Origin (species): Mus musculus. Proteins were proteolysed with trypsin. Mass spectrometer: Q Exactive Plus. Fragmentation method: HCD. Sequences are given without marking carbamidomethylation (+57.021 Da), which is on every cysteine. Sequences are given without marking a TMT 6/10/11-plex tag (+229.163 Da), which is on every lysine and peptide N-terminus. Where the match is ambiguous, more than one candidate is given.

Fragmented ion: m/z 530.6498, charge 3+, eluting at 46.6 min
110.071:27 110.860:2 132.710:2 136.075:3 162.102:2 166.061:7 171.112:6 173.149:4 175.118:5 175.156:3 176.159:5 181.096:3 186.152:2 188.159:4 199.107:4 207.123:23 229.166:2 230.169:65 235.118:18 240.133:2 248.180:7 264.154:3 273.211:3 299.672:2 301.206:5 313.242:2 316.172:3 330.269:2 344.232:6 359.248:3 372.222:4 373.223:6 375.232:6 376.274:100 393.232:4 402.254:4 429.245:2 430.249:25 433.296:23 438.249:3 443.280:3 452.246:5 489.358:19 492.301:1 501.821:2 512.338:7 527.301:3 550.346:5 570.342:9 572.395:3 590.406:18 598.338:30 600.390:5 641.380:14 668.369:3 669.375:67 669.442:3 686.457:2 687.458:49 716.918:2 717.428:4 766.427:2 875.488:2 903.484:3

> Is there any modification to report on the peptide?
No, there is none to report.

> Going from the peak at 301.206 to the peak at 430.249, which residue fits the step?
It works out to 129.043, which fits glutamate (E) (residue mass 129.043).

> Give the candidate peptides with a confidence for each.
AEPAAPHPTLK [99%]

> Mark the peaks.
mz,ion
110.071,imm H
171.112,int(PT-CO)
181.096,int(PT-H2O)
199.107,int(PT)
207.123,int(PH-CO)
230.169,cleaved tag
235.118,int(PH)
240.133,int(PAA)
273.211,a1+
301.206,b1+
344.232,y4++
359.248,y1-NH3+
376.274,y1+
402.254,a2+
430.249,b2+
452.246,b7++
489.358,y2+
527.301,b3+
570.342,a4+
572.395,y3-H2O+
590.406,y3+
598.338,b4+
641.380,a5+
669.375,b5+
669.442,y4-H2O+
687.458,y4+
766.427,b6+
875.488,a7+
903.484,b7+

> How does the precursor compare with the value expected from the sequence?
The computed m/z is 530.6520; the error is therefore -4.2 ppm.

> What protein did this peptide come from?
Transcriptional repressor p66 alpha (Gatad2a, Q8CHY6), residues 486 to 496.